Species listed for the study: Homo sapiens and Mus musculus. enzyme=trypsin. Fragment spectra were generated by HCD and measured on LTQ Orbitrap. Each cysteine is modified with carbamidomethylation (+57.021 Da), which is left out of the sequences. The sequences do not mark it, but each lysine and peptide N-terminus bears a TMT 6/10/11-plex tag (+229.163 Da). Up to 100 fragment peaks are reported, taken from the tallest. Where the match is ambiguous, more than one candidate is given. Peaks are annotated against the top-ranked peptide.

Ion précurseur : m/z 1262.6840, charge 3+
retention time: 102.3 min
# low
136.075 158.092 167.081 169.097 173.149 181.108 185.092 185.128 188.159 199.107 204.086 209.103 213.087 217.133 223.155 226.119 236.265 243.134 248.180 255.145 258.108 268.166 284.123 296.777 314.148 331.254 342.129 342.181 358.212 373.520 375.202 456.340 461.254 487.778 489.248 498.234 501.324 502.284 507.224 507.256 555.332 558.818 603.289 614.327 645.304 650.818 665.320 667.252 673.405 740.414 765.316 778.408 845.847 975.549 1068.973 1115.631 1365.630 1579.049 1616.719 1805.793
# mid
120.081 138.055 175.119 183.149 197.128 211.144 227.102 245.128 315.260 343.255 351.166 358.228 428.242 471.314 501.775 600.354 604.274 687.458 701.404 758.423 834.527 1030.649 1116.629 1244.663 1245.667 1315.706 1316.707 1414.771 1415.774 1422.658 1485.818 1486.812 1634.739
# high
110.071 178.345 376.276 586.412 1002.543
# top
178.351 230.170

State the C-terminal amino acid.
Lysine, i.e. K.

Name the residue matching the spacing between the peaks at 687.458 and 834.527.
Measured gap 147.069 versus residue mass 147.068: a match to phenylalanine (F).

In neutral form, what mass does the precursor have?
3785.030 Da [(m/z − 1.00728) × 3].

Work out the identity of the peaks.
* 376.276 = y1+
* 586.412 = y3+
* 687.458 = y4+
* 834.527 = y5+
* 1030.649 = y7+
* 358.228 = b1+
* 471.314 = b2+
* 600.354 = b3+
* 701.404 = b4+
* 758.423 = b5+
* 1002.543 = b7+
* 1115.631 = b8+
* 1244.663 = b9+
* 1315.706 = b10+
* 1414.771 = b11+
* 1485.818 = b12+
* 740.414 = b5-H2O+
* 673.405 = a4+
* 342.181 = internal PPF
* 358.212 = internal PFL
* 489.248 = internal PPFF
* 507.224 = internal PFFD
* 604.274 = internal PPFFD
* 667.252 = internal PFFDC
* 110.071 = imm H
* 120.081 = imm F
* 230.170 = intact tag
* 1245.667 = b9+ M+1
* 1316.707 = b10+ M+1
* 1415.774 = b11+ M+1
* 1486.812 = b12+ M+1

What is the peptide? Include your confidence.
QIETGPFLEAVAHLPPFFDCLGSPVFTPIK, probability 99%

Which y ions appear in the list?
y1, y3, y4, y5 and y7.

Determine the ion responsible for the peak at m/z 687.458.
The ion at m/z 687.458 is y4+, corresponding to the last 4 residues (TPIK), charge 1+.